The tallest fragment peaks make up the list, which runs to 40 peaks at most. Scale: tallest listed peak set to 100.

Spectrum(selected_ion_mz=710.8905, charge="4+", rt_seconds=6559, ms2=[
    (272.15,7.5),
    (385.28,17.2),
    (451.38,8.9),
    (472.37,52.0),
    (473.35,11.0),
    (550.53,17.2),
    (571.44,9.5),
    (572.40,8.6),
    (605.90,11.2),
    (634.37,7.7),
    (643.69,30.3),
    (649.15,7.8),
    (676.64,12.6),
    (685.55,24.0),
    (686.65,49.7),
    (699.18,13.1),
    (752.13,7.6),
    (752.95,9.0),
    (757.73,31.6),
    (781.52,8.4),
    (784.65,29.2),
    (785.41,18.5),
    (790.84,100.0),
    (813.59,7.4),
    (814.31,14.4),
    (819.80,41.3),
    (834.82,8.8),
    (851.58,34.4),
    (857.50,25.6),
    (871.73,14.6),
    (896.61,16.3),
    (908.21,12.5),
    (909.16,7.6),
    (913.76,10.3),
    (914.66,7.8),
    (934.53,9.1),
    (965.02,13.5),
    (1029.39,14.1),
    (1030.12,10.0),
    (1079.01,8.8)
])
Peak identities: y2 = 272.15, y3 = 385.28, y4 = 472.37, y5 = 571.44, y6 = 685.55, y7 = 784.65, y8 = 913.76, y15++ = 871.73, b6++ = 550.53, b11++ = 834.82, b12++ = 908.21, b12+++ = 605.90, b13++ = 965.02, b13+++ = 643.69, b14++ = 1029.39, b14+++ = 686.65, b16+++ = 757.73, b17+++ = 790.84, b18+++ = 819.80, b19+++ = 857.50, y8-NH3 = 896.61, b15++ or y16-H2O++ = 1079.01, y4 isotope = 473.35
Candidate: LHEWTK(tmtpro)PENLDFIEVNVSLPR - confident
Chemical formula: C124[13C]7H203N31[15N]2O37
Mass error: +4.8 ppm
Backbone bonds with an ion: 10 of 20
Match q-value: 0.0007
Protein match: Leukocyte elastase inhibitor (SERPINB1, P30740)
Taxon: Homo sapiens
Neutral mass: 2839.533 Da
Residues whose order the peaks leave open: L1-K6, P7-D11, P20-R21

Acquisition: Species: Homo sapiens. Sample conditions: strain: Ramos; material: cells. Protease: trypsin. Fragmentation | CID. The fragment scans are low resolution (about ±0.5 m/z).